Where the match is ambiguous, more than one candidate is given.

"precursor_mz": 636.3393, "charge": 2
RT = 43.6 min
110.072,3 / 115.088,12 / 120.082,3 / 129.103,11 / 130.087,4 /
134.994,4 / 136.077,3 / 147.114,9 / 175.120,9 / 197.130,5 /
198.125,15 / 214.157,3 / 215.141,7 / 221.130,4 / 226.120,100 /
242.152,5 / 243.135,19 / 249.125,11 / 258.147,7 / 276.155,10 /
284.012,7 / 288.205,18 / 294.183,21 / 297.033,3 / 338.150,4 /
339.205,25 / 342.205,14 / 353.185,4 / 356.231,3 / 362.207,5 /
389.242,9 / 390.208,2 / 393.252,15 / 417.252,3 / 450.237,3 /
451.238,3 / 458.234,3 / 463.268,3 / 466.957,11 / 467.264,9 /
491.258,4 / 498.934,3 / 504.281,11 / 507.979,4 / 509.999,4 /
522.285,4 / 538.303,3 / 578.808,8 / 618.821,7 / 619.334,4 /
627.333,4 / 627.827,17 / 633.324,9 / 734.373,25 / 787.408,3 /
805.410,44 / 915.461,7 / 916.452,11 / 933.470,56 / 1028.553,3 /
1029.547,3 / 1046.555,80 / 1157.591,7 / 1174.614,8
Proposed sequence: PQIQATESEIR - 99%
Formula: C53H90N16O20
Calculated mass: 1270.6517 Da
Precursor mass error: +9.7 ppm
Intensity explained: 70%
Bonds covered: 10 of 10
Protein match: Glycerol kinase 2 (GK2, Q14410)
Location: 489-499
Taxon: Homo sapiens
Neutral mass: 1270.664 Da
Peak labels: 175.120 is y1+, 288.205 is y2+, 417.252 is y3+, 504.281 is y4+, 633.324 is y5+, 734.373 is y6+, 805.410 is y7+, 933.470 is y8+, 1046.555 is y9+, 1174.614 is y10+, 226.120 is b2+, 339.205 is b3+, 467.264 is b4+, 538.303 is b5+, 915.461 is y8-H2O+, 916.452 is y8-NH3+, 458.234 is y8-H2O++, 1028.553 is y9-H2O+, 1157.591 is y10-NH3+, 578.808 is y10-H2O++, 450.237 is b4-NH3+, 198.125 is a2+, 627.333 is p-H2O++, 627.827 is p-NH3++, 214.157 is QI-CO internal, 215.141 is EI-CO internal, 242.152 is QI internal, 243.135 is EI internal, 1029.547 is y9-H2O+ iso1

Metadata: Species of origin: Homo sapiens. Peptide fragmentation: HCD.